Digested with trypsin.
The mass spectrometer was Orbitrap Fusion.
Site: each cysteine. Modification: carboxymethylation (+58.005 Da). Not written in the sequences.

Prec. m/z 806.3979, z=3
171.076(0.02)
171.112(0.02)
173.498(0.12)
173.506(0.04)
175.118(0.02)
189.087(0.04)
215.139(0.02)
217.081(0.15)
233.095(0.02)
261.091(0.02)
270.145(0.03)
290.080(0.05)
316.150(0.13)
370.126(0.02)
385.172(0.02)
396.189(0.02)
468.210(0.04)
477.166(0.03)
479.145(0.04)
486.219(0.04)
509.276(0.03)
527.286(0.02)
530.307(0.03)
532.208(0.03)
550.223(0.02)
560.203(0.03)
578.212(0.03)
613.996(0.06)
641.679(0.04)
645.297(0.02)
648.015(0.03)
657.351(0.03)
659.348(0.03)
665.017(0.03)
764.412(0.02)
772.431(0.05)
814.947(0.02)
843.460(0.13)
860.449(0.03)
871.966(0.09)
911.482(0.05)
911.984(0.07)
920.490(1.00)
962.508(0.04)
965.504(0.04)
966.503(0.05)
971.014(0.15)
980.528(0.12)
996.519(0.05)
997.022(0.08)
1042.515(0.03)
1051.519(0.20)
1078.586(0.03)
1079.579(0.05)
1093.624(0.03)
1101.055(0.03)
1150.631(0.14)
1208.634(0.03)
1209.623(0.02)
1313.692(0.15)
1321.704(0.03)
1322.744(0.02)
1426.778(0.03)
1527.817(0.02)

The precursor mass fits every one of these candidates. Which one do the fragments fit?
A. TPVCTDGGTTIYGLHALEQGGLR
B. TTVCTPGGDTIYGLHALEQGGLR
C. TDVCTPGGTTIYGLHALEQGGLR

Best fit: C

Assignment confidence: confident, 99%
Peak identities:
171.112: int GL
175.118: y1
189.087: a2
215.139: int TI
217.081: b2
233.095: int VC-CO
261.091: int VC
316.150: b3
477.166: b4
527.286: int PGGTTI
530.307: y5
560.203: b5-H2O
578.212: b5
657.351: y12++
659.348: y6
764.412: y14++
772.431: y7
814.947: y15++
843.460: y8
871.966: y17++
911.482: y18-H2O++
911.984: y18-NH3++
920.490: y18++
962.508: y9-H2O
971.014: y19++
980.528: y9
1042.515: y20-H2O++
1051.519: y20++
1093.624: y10
1101.055: y21++
1150.631: y11
1313.692: y12
1426.778: y13
1527.817: y14